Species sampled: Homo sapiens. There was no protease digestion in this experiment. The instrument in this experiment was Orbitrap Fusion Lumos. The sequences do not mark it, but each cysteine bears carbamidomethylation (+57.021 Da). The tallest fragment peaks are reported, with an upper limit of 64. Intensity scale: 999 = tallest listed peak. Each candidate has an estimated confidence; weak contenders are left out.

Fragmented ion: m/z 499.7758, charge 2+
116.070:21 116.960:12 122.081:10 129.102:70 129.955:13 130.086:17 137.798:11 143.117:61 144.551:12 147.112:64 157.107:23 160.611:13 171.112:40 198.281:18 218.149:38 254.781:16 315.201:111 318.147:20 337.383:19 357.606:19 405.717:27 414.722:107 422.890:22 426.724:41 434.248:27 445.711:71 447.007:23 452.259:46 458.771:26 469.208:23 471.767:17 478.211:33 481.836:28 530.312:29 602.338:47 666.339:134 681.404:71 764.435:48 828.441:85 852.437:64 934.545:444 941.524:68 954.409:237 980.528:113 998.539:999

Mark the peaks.
y_1-H2O+: 129.102
y_1-NH3+: 130.086
a_2+: 143.117
y_1+: 147.112
b_2+: 171.112
y_2+: 218.149
y_3+: 315.201
b_3+: 318.147
y_7-H2O++: 405.717
y_7++: 414.722
b_8++: 426.724
y_4-H2O+: 434.248
y_4+: 452.259
b_6-H2O+: 666.339
y_6+: 681.404
y_7-CH4SO+: 764.435
y_7+: 828.441
b_8+: 852.437
y_8+: 941.524
precursor+: 998.539

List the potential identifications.
GLM[Oxidation]TKHPAK
How sure: secure
Also possible: none in contention

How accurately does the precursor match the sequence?
From the calculated m/z, 499.7762, an error of -0.8 ppm follows.

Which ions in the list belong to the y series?
y1, y2, y3, y4, y6, y7 and y8.